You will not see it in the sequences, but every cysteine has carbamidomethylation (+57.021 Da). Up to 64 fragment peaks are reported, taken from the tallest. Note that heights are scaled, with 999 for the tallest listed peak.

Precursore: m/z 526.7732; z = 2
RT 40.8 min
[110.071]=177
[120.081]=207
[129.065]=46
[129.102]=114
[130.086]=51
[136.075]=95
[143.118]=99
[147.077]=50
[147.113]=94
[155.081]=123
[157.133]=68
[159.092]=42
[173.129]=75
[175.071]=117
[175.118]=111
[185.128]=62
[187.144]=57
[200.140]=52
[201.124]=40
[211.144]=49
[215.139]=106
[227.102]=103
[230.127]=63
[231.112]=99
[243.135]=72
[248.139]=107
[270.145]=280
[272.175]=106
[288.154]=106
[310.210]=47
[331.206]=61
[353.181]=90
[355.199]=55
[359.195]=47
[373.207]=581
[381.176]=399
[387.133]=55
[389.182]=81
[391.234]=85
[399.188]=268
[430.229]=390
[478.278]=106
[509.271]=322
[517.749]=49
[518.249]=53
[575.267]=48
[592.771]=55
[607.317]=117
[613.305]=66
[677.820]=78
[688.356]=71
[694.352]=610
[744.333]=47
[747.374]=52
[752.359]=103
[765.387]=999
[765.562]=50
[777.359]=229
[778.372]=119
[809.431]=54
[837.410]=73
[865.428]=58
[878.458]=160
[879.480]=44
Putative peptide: SSIASEFGVR
Posterior probability: 0.99
Chemical formula: C45H73N13O16
Precursor mass error: +1.9 ppm
Share of listed intensity explained: 37%
Peptide ends: one end was not made by the enzyme
Annotated peaks:
mz,ion
175.118,y1
331.206,y3
478.278,y4
607.317,y5
694.352,y6
765.387,y7
878.458,y8
175.071,b2
288.154,b3
359.195,b4
575.267,b6
747.374,y7-18
270.145,b3-18
147.077,a2
518.249,parent-17^2
120.081,imm(F)

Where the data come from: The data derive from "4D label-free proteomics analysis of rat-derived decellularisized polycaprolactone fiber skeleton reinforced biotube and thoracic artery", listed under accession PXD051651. The sample was sourced from Rattus norvegicus. Conditions of this sample: material: decellularized polycaprolactone fiber reinforced biotube. Enzyme: trypsin. The spectra come from Orbitrap Fusion, and fragmentation was by HCD.